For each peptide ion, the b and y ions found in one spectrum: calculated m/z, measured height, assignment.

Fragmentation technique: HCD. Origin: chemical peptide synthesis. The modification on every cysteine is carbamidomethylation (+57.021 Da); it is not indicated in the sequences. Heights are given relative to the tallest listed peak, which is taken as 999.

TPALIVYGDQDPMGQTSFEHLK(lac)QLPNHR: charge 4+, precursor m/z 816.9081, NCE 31
(175.1190,371) "y1"
(199.1077,108) "b2"
(262.1404,112) "y4++"
(270.1448,246) "b3"
(312.1779,132) "y2"
(318.6824,11) "y5++"
(322.1823,8) "y7+++"
(383.2289,647) "b4"
(426.2208,30) "y3"
(482.7698,9) "y7++"
(496.3130,740) "b5"
(497.6003,20) "y11+++"
(523.2736,709) "y4"
(539.3118,16) "y8++"
(595.3813,900) "b6"
(602.9797,9) "y14+++"
(607.8412,102) "y9++"
(636.3576,178) "y5"
(665.6670,11) "y16+++"
(698.0179,797) "y17+++"
(736.3602,4) "y18+++"
(745.8968,73) "y11++"
(758.4447,147) "b7"
(764.4162,296) "y6"
(789.4128,239) "y12++"
(815.4662,105) "b8"
(839.9366,533) "y13++"
(903.9659,137) "y14++"
(930.4931,77) "b9"
(932.4766,999) "y15++"
(964.5323,196) "y7"
(997.9969,331) "y16++"
(1046.5233,691) "y17++"
(1058.5516,32) "b10"
(1077.6163,151) "y8"
(1104.0367,84) "y18++"
(1168.0660,9) "y19++"
(1173.5786,333) "b11"
(1214.6753,94) "y9"
(1254.0902,13) "y21++"
(1335.6219,26) "y22++"
(1343.7179,53) "y10"
(1371.6758,10) "b24++"
(1458.6934,10) "b14"
(1490.7863,5) "y11"
(1577.8184,2) "y12"
(1678.8660,11) "y13"

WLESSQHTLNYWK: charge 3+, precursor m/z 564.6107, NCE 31
(147.1128,999) "y1"
(300.1707,327) "b2"
(333.1921,405) "y2"
(362.1949,62) "y5++"
(434.7010,30) "b7++"
(481.2481,93) "y7++"
(496.2554,286) "y3"
(516.2453,212) "b4"
(541.7669,107) "b9++"
(588.7935,48) "y9++"
(598.7884,10) "b10++"
(603.2773,404) "b5"
(610.2984,301) "y4"
(632.3094,676) "y10++"
(680.3200,70) "b11++"
(696.8307,352) "y11++"
(723.3824,269) "y5"
(731.3359,21) "b6"
(753.3728,434) "y12++"
(773.3597,74) "b12++"
(824.4301,329) "y6"
(961.4890,135) "y7"

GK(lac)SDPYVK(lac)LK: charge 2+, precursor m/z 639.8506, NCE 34
(147.1128,172) "y1"
(258.1448,591) "b2"
(260.1969,106) "y2"
(345.1768,180) "b3"
(410.2524,55) "y6++"
(460.2038,28) "b4"
(460.3130,444) "y3"
(559.3813,165) "y4"
(722.4447,74) "y5"
(819.4974,999) "y6"
(934.5244,191) "y7"
(1021.5565,536) "y8"

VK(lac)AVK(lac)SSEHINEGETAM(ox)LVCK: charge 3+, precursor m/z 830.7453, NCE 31
(147.1128,101) "y1"
(300.1918,999) "b2"
(333.6693,2) "y5++"
(335.7103,6) "b5++"
(371.2289,674) "b3"
(379.2263,3) "b6++"
(406.2119,14) "y3"
(419.7117,1) "y7++"
(470.2973,168) "b4"
(555.7931,65) "b9++"
(669.3566,47) "b11++"
(670.4134,16) "b5"
(733.8779,20) "b12++"
(737.3685,7) "y6"
(757.4454,13) "b6"
(826.9099,37) "b14++"
(844.4775,2) "b7"
(877.4338,2) "b15++"
(973.5201,6) "b8"
(1010.9694,9) "y17++"
(1024.4802,42) "y9"
(1043.0121,17) "b18++"
(1096.0221,17) "y19++"
(1110.5790,19) "b9"
(1153.5228,577) "y10"
(1196.0802,44) "y20++"
(1223.6631,2) "b10"
(1337.7059,17) "b11"
(1466.7485,11) "b12"

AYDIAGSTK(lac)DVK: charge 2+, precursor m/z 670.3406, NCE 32
(147.1128,79) "y1"
(235.1077,356) "b2"
(246.1812,65) "y2"
(350.1347,999) "b3"
(361.2082,81) "y3"
(375.2056,9) "y6++"
(439.2349,10) "y8++"
(463.2187,76) "b4"
(495.7769,5) "y9++"
(534.2559,32) "b5"
(553.2904,5) "y10++"
(662.3719,71) "y5"
(678.3093,9) "b7"
(749.4039,88) "y6"
(806.4254,573) "y7"
(877.4625,787) "y8"
(979.4731,2) "b9"
(990.5466,132) "y9"
(1105.5735,267) "y10"
(1193.5685,2) "b11"
(1268.6368,3) "y11"